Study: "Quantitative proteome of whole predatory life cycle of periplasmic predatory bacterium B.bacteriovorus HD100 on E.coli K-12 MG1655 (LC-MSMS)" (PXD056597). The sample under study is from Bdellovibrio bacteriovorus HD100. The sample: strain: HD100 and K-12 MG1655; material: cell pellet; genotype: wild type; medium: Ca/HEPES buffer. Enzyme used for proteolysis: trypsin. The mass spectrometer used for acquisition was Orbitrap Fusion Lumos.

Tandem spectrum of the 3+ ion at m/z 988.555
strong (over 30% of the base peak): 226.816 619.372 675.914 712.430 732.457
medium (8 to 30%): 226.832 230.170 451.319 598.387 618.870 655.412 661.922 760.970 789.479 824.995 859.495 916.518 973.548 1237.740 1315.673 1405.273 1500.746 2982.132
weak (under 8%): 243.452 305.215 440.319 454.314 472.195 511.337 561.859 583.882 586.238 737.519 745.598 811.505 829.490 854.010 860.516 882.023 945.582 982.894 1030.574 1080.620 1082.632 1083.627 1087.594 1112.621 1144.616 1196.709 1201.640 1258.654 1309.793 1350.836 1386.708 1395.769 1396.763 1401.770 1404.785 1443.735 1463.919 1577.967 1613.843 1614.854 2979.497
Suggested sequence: [+304.2071]-K[+304.2071]GLNTDILGGAGGGGGGGGFGGFK[+304.2071] [0.99]
Calculated monoisotopic mass: 2962.6446 Da
Bonds covered: 22 of 23
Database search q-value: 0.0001
Neutral mass: 2962.643 Da
Order not fixed by the main ion series: G2-L3
Peak assignments:
- whole tag, 305.215
- y1, 451.319
- b3(2+), 454.314
- b4(2+), 511.337
- b5(2+), 561.859
- y2, 598.387
- b6(2+), 619.372
- y3, 655.412
- b7(2+), 675.914
- y4, 712.430
- b8(2+), 732.457
- b1, 737.519
- b9(2+), 760.970
- b10(2+), 789.479
- b11(2+), 824.995
- y5, 859.495
- b13(2+), 882.023
- y6, 916.518
- y7, 973.548
- prec-17(3+), 982.894
- y8, 1030.574
- y9, 1087.594
- y10, 1144.616
- y11, 1201.640
- b6, 1237.740
- y12, 1258.654
- y13, 1315.673
- b7, 1350.836
- y14, 1386.708
- y15, 1443.735
- b8, 1463.919
- y16, 1500.746
- b10, 1577.967
- y17, 1613.843
- y17+i, 1614.854